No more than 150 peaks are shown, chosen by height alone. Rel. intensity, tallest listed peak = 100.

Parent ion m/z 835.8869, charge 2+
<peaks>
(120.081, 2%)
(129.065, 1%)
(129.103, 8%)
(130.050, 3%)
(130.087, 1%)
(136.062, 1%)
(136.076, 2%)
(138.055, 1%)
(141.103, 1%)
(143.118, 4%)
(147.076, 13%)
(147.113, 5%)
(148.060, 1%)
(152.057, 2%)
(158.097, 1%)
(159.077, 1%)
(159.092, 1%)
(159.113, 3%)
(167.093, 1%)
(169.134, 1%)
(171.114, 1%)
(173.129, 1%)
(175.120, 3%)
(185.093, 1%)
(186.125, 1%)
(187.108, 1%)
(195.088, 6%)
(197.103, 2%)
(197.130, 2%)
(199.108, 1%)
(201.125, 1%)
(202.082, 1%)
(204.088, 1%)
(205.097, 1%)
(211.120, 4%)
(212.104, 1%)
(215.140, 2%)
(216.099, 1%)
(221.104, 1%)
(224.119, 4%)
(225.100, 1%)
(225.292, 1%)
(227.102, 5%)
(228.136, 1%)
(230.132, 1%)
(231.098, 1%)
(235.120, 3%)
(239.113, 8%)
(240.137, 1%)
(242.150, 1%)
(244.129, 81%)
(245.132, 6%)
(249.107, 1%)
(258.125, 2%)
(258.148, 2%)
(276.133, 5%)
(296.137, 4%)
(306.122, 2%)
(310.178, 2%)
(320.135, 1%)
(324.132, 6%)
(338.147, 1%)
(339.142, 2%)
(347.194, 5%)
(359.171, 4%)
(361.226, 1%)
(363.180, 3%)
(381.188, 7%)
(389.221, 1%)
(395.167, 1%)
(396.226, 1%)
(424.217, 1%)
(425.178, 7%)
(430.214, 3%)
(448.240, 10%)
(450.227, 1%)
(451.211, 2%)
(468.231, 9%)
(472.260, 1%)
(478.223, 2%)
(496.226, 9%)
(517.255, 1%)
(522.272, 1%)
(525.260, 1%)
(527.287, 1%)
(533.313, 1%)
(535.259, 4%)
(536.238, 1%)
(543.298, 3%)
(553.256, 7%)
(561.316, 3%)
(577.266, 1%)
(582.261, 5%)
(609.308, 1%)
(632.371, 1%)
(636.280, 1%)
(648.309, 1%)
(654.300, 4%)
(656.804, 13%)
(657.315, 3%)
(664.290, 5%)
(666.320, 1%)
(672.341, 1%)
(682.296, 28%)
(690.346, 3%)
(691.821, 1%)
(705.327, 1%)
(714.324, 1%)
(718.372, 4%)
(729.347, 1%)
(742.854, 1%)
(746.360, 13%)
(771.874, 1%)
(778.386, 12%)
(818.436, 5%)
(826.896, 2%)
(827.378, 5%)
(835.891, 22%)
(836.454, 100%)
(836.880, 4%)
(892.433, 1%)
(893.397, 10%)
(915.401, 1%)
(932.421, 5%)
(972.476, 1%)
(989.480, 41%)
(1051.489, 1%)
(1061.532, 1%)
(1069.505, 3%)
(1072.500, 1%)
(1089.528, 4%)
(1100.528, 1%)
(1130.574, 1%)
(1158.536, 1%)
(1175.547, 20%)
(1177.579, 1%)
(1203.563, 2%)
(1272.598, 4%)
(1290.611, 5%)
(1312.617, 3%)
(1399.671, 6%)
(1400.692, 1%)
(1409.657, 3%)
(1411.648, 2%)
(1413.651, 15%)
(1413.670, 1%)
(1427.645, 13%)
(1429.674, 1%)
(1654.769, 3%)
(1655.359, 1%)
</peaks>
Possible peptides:
1. WATHGEPNPVNSHPQ (0.99)
Mods: none | Bond coverage: 13 of 14 | Protein match: Glutamine--fructose-6-phosphate aminotransferase [isomerizing] 1 (Gfpt1, P47856) | Species: Mus musculus | Cleavage: one end was not made by the enzyme
Labelled peaks: 147.076 y1 | 244.129 y2 | 381.188 y3 | 582.261 y5 | 778.386 y7 | 892.433 y8 | 989.480 y9 | 1175.547 y11 | 1312.617 y12 | 656.804 y12 2+ | 1413.651 y13 | 742.854 y14 2+ | 258.125 b2 | 359.171 b3 | 496.226 b4 | 553.256 b5 | 682.296 b6 | 893.397 b8 | 1089.528 b10 | 1203.563 b11 | 1290.611 b12 | 1427.645 b13 | 714.324 b13 2+ | 129.065 y1-H2O | 130.050 y1-NH3 | 227.102 y2-NH3 | 363.180 y3-H2O | 1100.528 y10-H2O | 1158.536 y11-NH3 | 478.223 b4-H2O | 664.290 b6-H2O | 1072.500 b10-NH3 | 1272.598 b12-H2O | 1409.657 b13-H2O | 705.327 b13-H2O 2+ | 230.132 a2 | 525.260 a5 | 654.300 a6 | 826.896 precursor-H2O 2+ | 827.378 precursor-NH3 2+ | 835.891 precursor 2+ | 167.093 internal HG-CO | 169.134 internal PV-CO | 195.088 internal HG | 197.103 internal SH-CO | 197.130 internal PV | 202.082 internal NS | 211.120 internal TH-CO | 212.104 internal PN | 221.104 internal TH-H2O | 225.100 internal SH | 235.120 internal HP | 239.113 internal TH | 296.137 internal THG | 306.122 internal HGE-H2O | 324.132 internal HGE | 339.142 internal NSH | 425.178 internal THGE | 522.272 internal PNPVN | 535.259 internal PVNSH | 159.092 W immonium | 245.132 y2 isotope

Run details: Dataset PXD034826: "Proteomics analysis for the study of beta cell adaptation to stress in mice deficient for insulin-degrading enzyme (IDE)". Derived from Mus musculus. The sample: strain: NOD; material: pancreatic islets. Proteins were cut into peptides with trypsin. Mass spectrometer used: timsTOF. Fragment m/z values are singly charged equivalents where a charge could be assigned, and as recorded otherwise.